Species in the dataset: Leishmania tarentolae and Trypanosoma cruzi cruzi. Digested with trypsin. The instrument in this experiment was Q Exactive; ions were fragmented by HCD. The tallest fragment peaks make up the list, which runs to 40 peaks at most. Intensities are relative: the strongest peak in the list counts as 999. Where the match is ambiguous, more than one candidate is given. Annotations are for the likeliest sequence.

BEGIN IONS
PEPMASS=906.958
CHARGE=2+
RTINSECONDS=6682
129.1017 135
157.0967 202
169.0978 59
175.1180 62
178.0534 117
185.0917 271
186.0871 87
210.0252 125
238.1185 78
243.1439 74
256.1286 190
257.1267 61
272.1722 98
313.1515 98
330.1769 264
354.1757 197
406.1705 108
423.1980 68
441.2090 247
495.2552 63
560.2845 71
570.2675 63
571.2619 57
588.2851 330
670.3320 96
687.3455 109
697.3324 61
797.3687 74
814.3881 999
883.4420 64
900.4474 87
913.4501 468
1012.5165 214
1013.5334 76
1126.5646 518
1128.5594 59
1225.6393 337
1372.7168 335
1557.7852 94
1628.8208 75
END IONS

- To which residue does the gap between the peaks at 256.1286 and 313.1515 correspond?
  They sit 57.0229 apart, and that matches glycine (G) (residue mass 57.0215).

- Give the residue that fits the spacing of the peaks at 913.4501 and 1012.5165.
  A difference of 99.0664 is observed; it matches valine (V), residue mass 99.0684.

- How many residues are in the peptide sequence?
  The peptide has 17 residues.

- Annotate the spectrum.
  157.0967 a2
169.0978 int(PA)
175.1180 y1
185.0917 b2
186.0871 int(GQ)
238.1185 b3-H2O
256.1286 b3
257.1267 int(AGQ)
272.1722 y2
313.1515 b4
354.1757 int(PAGQ)
423.1980 b5-H2O
441.2090 b5
560.2845 a6
570.2675 b6-H2O
588.2851 b6
687.3455 b7
797.3687 y7-NH3
814.3881 y7
883.4420 b9-NH3
900.4474 b9
913.4501 y8
1012.5165 y9
1126.5646 y10
1372.7168 y12
1557.7852 y14
1628.8208 y15

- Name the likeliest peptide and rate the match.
  SPAGQFVNVVPEGMQPR
Confidence: 99%
Alternatives: -

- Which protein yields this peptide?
  Uncharacterized protein (LtaPh_0805500, A0A640KEM1, Leishmania tarentolae), residues 27 to 43.

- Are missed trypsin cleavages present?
  No missed cleavages.

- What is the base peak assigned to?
  The peak at m/z 814.3881 is assigned to y7, which represents the last 7 residues (PEGMQPR), charge 1+.

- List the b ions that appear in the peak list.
  b2, b3, b4, b5, b6, b7 and b9.